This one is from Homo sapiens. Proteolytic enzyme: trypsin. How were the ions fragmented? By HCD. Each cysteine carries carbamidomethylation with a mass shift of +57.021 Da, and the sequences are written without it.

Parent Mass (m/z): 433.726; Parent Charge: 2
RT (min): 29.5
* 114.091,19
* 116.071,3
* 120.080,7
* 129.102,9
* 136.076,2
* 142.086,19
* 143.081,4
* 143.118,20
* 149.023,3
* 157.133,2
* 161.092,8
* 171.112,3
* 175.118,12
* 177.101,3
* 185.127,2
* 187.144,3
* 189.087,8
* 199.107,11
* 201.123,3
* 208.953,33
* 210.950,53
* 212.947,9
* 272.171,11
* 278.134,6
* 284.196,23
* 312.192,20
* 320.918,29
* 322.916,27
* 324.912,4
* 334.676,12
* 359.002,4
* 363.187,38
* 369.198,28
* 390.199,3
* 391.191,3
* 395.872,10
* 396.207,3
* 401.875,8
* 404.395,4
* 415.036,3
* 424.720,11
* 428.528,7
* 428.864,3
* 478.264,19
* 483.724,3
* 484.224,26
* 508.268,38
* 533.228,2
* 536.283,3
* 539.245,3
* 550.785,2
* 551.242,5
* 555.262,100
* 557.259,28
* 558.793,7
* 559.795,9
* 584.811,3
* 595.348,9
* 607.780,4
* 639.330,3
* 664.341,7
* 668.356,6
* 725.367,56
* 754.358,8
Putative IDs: {"[+42.0106]-VGIADGHR": "99%"}
Calculated mass: 865.4406 Da
Intensity explained: 47%
Bond coverage: 6 of 7
Protein match: ATP-dependent 6-phosphofructokinase, platelet type (PFKP, Q01813)
Position in protein: 435-442
Observed mass: 865.437 Da
Annotation:
m/z 114.09: a1
m/z 142.09: b1
m/z 157.13: internal-IA-CO
m/z 171.11: a2
m/z 175.12: y1
m/z 185.13: internal-IA
m/z 199.11: b2
m/z 278.13: y5++
m/z 284.20: a3
m/z 312.19: b3
m/z 334.68: y6++
m/z 363.19: y7++
m/z 369.20: y3
m/z 424.72: parent-H2O++
m/z 484.22: y4
m/z 555.26: y5
m/z 725.37: y7